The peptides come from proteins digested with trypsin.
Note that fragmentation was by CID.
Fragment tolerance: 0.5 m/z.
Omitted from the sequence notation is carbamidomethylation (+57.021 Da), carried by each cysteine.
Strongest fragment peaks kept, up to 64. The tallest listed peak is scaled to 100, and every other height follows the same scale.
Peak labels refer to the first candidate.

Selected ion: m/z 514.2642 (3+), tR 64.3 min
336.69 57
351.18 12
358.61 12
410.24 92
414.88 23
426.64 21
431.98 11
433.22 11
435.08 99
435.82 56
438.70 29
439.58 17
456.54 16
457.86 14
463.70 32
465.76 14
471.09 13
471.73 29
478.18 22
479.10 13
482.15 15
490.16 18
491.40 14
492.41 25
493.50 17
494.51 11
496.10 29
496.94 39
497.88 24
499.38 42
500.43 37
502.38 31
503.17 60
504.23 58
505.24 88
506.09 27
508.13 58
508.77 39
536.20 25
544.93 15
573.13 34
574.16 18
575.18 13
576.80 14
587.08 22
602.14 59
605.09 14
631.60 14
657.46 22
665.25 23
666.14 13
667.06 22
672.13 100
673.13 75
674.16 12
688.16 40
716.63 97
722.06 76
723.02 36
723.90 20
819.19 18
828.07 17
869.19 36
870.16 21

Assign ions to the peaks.
* 536.20 = y4
* 665.25 = y5 +E
* 869.19 = y7 +FG
* 435.08 = y7++
* 573.13 = b5
* 672.13 = b6 +V
* 336.69 = b6++
* 819.19 = b7 +F
* 410.24 = b7++
* 438.70 = b8++ +G
* 503.17 = b9++ +E
* 576.80 = b10++ +F
* 722.06 = y6 or y12++
* 508.13 = precursor-H2O+++
* 666.14 = y5 isotope
* 870.16 = y7 isotope

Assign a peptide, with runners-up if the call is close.
PVVYNVFGEFQNK
P(correct): 99%